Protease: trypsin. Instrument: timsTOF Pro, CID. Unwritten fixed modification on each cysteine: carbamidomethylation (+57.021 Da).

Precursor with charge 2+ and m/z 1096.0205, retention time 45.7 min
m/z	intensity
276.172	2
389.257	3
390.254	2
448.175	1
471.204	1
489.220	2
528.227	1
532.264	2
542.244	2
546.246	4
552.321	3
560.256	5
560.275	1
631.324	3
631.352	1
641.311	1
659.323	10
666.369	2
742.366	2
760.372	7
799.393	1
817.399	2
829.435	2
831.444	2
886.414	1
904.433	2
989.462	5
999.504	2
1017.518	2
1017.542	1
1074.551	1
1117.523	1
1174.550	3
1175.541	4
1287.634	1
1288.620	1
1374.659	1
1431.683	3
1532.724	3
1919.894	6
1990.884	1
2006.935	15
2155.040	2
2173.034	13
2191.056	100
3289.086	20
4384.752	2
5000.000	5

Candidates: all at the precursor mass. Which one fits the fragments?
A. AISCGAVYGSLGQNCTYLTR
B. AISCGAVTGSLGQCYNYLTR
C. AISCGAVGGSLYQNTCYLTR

Option B. b and y ions matched: 8 for A, 20 for B and 8 for C.

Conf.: 0.99
Fragment assignments:
- prec, 2191.056
- y18, 2006.935
- b7, 659.323
- b8, 760.372
- y17, 1919.894
- b6, 560.256
- y7, 989.462
- y13, 1532.724
- y3, 389.257
- y9, 1174.550
- y4, 552.321
- y12, 1431.683
- b10, 904.433
- y6, 829.435
- b11, 1017.518
- a6, 532.264
- y5, 666.369
- y2, 276.172
- b9, 817.399
- b6-H2O, 542.244
- b5, 489.220
- b8-H2O, 742.366
- b11-H2O, 999.504
- b9-H2O, 799.393
- b10-H2O, 886.414
- b7-H2O, 641.311
- y10, 1287.634
- y8, 1117.523
- y11, 1374.659
- b12, 1074.551
- b5-H2O, 471.204